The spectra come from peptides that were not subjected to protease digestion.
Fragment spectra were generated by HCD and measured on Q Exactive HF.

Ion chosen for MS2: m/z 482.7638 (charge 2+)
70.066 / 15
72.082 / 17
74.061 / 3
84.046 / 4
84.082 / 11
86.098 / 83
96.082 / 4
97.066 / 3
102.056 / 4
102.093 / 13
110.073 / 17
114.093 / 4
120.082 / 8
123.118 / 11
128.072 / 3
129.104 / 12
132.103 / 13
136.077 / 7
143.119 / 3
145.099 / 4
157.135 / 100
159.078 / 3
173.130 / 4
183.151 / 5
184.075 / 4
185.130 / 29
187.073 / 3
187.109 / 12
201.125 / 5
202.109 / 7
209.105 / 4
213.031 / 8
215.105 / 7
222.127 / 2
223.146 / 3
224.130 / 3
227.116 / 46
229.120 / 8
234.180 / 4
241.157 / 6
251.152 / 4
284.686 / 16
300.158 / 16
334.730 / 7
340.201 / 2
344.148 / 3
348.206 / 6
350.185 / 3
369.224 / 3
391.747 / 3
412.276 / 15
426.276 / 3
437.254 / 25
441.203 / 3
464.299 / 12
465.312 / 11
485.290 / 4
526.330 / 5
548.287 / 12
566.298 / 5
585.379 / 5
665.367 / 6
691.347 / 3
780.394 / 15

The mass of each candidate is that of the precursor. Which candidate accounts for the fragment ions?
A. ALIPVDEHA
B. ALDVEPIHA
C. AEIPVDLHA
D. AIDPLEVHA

Candidate B. Matching b and y ions: 3 for A, 8 for B, 2 for C and 5 for D.

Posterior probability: 99%
Assignments: 70.066 [Imm-P] | 72.082 [Imm-V] | 84.046 [Imm-E-H2O] | 86.098 [Imm-L/I] | 102.056 [Imm-E] | 110.073 [Imm-H] | 157.135 [a2] | 185.130 [b2] | 187.109 [internal DV-CO] | 201.125 [internal LD-CO] | 209.105 [y2-H2O] | 215.105 [internal DV] | 227.116 [y2] | 229.120 [internal LD] | 251.152 [internal IH] | 300.158 [b3] | 340.201 [y3] | 344.148 [internal DVE] | 348.206 [internal PIH] | 437.254 [y4] | 441.203 [internal DVEP] | 548.287 [y5-H2O] | 566.298 [y5] | 665.367 [y6] | 780.394 [y7]